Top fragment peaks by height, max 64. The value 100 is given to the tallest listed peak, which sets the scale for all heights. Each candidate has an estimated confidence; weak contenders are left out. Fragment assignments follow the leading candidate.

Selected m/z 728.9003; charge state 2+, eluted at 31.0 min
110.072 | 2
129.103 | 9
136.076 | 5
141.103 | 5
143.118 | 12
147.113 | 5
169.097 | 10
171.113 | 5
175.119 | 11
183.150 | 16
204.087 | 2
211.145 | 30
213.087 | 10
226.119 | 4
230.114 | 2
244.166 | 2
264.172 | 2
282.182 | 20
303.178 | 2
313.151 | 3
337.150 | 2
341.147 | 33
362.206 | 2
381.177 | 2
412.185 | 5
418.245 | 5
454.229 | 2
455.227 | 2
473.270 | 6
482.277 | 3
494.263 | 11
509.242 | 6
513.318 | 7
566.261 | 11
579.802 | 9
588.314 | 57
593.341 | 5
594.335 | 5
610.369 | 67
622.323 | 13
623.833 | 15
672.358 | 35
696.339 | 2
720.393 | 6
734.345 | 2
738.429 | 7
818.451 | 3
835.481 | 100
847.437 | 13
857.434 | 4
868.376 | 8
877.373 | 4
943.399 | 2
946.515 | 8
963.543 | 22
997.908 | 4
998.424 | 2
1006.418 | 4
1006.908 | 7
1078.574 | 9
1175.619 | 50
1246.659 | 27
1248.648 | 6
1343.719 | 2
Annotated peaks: 175.12 (y1 +R), 303.18 (y2 +Q), 513.32 (y4 +PL), 610.37 (y5 +P), 738.43 (y6 +Q), 835.48 (y7 +P), 418.25 (y7²⁺), 963.54 (y8 +Q), 482.28 (y8²⁺), 1078.57 (y9 +D), 1175.62 (y10 +P), 588.31 (y10²⁺), 1246.66 (y11 +A), 623.83 (y11²⁺), 1343.72 (y12 +P), 672.36 (y12²⁺), 211.15 (b2 +LP), 282.18 (b3 +A), 494.26 (b5 +PD), 622.32 (b6 +Q), 847.44 (b8 +PQ), 593.34 (y5-NH3), 818.45 (y7-NH3), 946.52 (y8-NH3), 579.80 (y10-NH3²⁺), 264.17 (b3-H2O), 183.15 (a2), 720.39 (parent-NH3²⁺), 141.10 (internal-PA-CO), 169.10 (internal-PA), 213.09 (internal-PD), 226.12 (internal-QP), 341.15 (internal-PDQ), 381.18 (internal-PAPD), 412.19 (internal-APDQ), 566.26 (internal-PDQPQ)
Proposed peptides: {"LPAPDQPQPPLQR": 0.99}
Modifications: none
Elemental formula: C65H105N19O19
Calculated mass: 1455.7834 Da
Bond coverage: 11 of 12
Order not shown by the fragments: P10-L11

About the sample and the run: Sample: Homo sapiens. The spectra were recorded with HCD fragmentation.